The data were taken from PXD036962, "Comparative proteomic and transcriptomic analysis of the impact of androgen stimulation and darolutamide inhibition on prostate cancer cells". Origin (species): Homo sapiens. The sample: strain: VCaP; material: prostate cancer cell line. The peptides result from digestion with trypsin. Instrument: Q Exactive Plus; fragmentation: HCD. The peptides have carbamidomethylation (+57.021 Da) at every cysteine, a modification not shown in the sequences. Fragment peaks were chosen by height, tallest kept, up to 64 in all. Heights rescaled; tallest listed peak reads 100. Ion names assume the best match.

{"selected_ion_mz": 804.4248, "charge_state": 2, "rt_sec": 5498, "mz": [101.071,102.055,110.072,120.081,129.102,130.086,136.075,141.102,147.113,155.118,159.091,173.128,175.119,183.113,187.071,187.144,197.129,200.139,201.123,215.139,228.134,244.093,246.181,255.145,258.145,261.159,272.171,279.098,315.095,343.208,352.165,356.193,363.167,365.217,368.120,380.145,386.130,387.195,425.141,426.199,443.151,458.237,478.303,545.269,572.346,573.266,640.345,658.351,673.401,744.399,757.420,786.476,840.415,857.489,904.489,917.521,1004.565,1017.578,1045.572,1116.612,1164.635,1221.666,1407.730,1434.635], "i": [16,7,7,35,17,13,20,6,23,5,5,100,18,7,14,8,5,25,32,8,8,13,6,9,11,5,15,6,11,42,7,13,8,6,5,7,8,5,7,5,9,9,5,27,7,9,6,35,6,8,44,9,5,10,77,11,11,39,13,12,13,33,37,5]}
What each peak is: [(175.119, "y1+ +R"), (272.171, "y2+ +P"), (343.208, "y3+ +A"), (458.237, "y4+ +D"), (545.269, "y5+ +S"), (658.351, "y6+ +L"), (757.420, "y7+ +V"), (904.489, "y8+ +F"), (1017.578, "y9+ +L"), (1164.635, "y10+ +F"), (1221.666, "y11+ +G"), (1407.730, "y13+ +GE"), (201.123, "b2+ +TV"), (258.145, "b3+ +G"), (255.145, "y2-NH3+"), (640.345, "y6-H2O+"), (183.113, "b2-H2O+"), (426.199, "b5-H2O+"), (573.266, "b6-H2O+"), (1045.572, "b10-H2O+"), (173.128, "a2+"), (187.071, "internal GE"), (244.093, "internal GEG"), (261.159, "internal FL"), (102.055, "immonium E"), (120.081, "immonium F")]
Best candidate: TVGEGFLFVLSDAPR (0.99)
Matched intensity: 65%; Species: Homo sapiens; Order not fixed by the main ion series: T1-V2